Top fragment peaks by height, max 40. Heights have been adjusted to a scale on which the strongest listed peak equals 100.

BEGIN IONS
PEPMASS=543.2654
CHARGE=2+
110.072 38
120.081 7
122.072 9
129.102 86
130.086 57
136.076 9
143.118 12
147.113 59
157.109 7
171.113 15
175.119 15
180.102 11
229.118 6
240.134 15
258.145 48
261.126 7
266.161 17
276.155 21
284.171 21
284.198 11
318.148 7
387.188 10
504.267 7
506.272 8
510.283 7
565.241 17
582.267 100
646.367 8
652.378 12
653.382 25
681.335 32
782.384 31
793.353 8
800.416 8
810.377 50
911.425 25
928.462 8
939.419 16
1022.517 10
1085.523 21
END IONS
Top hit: RYFDVEEK
How sure: 99%
Modifications: none
Theoretical neutral mass: 1084.5189 Da
Error: -2.5 ppm
Bond coverage: 4 of 7
Precursor neutral mass: 1084.516 Da
Fragment matches: 120.081 (F immonium) | 129.102 (y1-H2O) | 130.086 (y1-NH3) | 136.076 (Y immonium) | 147.113 (y1) | 229.118 (internal-VE) | 258.145 (y2-H2O) | 276.155 (y2) | 387.188 (y3-H2O) | 504.267 (y4) | 565.241 (b4-NH3) | 582.267 (b4) | 681.335 (b5) | 782.384 (a6) | 793.353 (b6-NH3) | 810.377 (b6) | 911.425 (a7) | 939.419 (b7) | 1085.523 (prec)

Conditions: Species in the dataset: Spodoptera frugiperda and Trichoplusia ni. The sample: strain: Sf21; material: cells; extract: tryptic peptides, high pH reversed-phase prefractionated; method: MaxQuant Andromeda peak list, HCD FTMS. The digestion used trypsin. The peak lists were processed by MaxQuant, which moves fragments of known charge to their 1+ m/z.